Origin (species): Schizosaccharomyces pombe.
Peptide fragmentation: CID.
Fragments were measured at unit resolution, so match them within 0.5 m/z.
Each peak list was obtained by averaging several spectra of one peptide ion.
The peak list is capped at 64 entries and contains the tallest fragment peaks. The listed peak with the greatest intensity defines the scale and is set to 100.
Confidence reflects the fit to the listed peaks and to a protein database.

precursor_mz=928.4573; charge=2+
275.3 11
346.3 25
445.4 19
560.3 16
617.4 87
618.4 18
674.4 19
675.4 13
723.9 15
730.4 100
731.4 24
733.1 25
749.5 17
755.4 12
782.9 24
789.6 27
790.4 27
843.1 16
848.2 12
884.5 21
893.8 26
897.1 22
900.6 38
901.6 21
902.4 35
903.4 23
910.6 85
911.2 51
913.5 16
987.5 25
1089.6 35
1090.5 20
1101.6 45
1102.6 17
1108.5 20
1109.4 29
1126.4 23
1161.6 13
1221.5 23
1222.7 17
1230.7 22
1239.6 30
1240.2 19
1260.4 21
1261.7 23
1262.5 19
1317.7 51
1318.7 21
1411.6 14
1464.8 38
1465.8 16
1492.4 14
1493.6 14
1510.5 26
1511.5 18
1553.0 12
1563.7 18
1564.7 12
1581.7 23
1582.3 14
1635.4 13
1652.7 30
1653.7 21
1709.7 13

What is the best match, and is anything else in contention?
EYVFSENSGILGDVAAGK
Posterior probability: 0.99

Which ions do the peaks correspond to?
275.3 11 y3
346.3 25 y4
445.4 19 y5
560.3 16 y6
617.4 87 y7
618.4 18 y7 isotope
674.4 19 ?
675.4 13 ?
723.9 15 ?
730.4 100 y8
731.4 24 y8 isotope
733.1 25 y15++
749.5 17 ?
755.4 12 b6
782.9 24 ?
789.6 27 ?
790.4 27 ?
843.1 16 ?
848.2 12 ?
884.5 21 ?
893.8 26 ?
897.1 22 ?
900.6 38 y10
901.6 21 y10 isotope
902.4 35 ?
903.4 23 ?
910.6 85 ?
911.2 51 ?
913.5 16 ?
987.5 25 y11
1089.6 35 ?
1090.5 20 ?
1101.6 45 y12
1102.6 17 y12 isotope
1108.5 20 b10-H2O
1109.4 29 b10-NH3
1126.4 23 b10
1161.6 13 ?
1221.5 23 b11-H2O
1222.7 17 b11-H2O isotope
1230.7 22 y13
1239.6 30 b11
1240.2 19 ?
1260.4 21 ?
1261.7 23 ?
1262.5 19 ?
1317.7 51 y14
1318.7 21 y14 isotope
1411.6 14 b13
1464.8 38 y15
1465.8 16 y15 isotope
1492.4 14 ?
1493.6 14 ?
1510.5 26 ?
1511.5 18 ?
1553.0 12 ?
1563.7 18 y16 or b15-H2O
1564.7 12 ?
1581.7 23 b15
1582.3 14 ?
1635.4 13 ?
1652.7 30 b16
1653.7 21 b16 isotope
1709.7 13 b17

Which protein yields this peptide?
1,3-beta-glucan synthase component bgs3 (bgs3, Q9P377), residues 1125 to 1142.

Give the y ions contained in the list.
y3, y4, y5, y6, y7, y8, y10, y11, y12, y13, y14 and y15.